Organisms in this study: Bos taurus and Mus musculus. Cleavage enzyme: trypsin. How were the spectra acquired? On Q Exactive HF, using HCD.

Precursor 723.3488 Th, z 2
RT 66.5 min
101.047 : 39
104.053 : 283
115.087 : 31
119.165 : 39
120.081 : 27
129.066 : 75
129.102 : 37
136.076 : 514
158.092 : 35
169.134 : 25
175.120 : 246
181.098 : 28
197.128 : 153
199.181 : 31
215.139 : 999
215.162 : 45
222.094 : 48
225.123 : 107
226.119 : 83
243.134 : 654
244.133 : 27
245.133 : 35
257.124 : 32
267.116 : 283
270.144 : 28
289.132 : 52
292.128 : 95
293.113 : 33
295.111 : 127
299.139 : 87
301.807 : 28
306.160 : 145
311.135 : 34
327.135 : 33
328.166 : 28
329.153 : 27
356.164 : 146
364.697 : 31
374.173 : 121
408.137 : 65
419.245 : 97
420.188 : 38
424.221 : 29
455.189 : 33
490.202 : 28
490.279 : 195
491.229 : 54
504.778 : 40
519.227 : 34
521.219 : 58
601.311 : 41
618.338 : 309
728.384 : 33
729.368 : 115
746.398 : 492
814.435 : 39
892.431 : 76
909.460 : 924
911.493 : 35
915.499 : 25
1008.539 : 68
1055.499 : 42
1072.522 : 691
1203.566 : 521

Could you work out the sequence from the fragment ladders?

The precursor, m/z 723.3488 with charge state 2+, has neutral mass 1444.683 Da.

We read the y series from the C-terminus, starting from water plus a proton (19.018):
y1 175.120: +156.102 = R
y2 306.160: +131.040 = M
y3 419.245: +113.085 = L/I
y4 490.279: +71.034 = A
y5 618.338: +128.059 = Q
y6 746.398: +128.060 = Q
y7 909.460: +163.062 = Y
y8 1072.522: +163.062 = Y
y9 1203.566: +131.044 = M
Whole peptide (MH+) minus the last y ion: 242.12 = tentatively E + L/I, or K + N, order unknown

b series, reading in from the N-terminus, initial value a proton (1.007):
b2 243.134: +242.127 = tentatively E + L/I, or K + N, order unknown
b3 374.173: +131.039 = M

The steps fix [242.127]MYYQQALMR, where a mass stands for residues that they leave open. L stands for leucine or isoleucine, which have the same mass.

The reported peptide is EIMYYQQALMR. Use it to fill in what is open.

242.127 Da is EI, whose residues add up to 242.127.
The whole peptide comes to 1444.684 Da, against 1444.683 measured.

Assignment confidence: 0.99
Ion assignments:
104.05 → immonium M
136.08 → immonium Y
158.09 → y(1)-NH3
175.12 → y(1)
215.14 → a(2)
225.12 → b(2)-H2O
243.13 → b(2)
245.13 → internal-IM
257.12 → internal-QQ
267.12 → internal-MY-CO
289.13 → y(2)-NH3
292.13 → internal-YQ
295.11 → internal-MY
299.14 → internal-YY-CO
306.16 → y(2)
327.14 → internal-YY
356.16 → b(3)-H2O
374.17 → b(3)
419.25 → y(3)
420.19 → internal-YQQ
455.19 → internal-YYQ
490.28 → y(4)
519.23 → b(4)-H2O
601.31 → y(5)-NH3
618.34 → y(5)
729.37 → y(6)-NH3
746.40 → y(6)
892.43 → y(7)-NH3
909.46 → y(7)
1055.50 → y(8)-NH3
1072.52 → y(8)
1203.57 → y(9)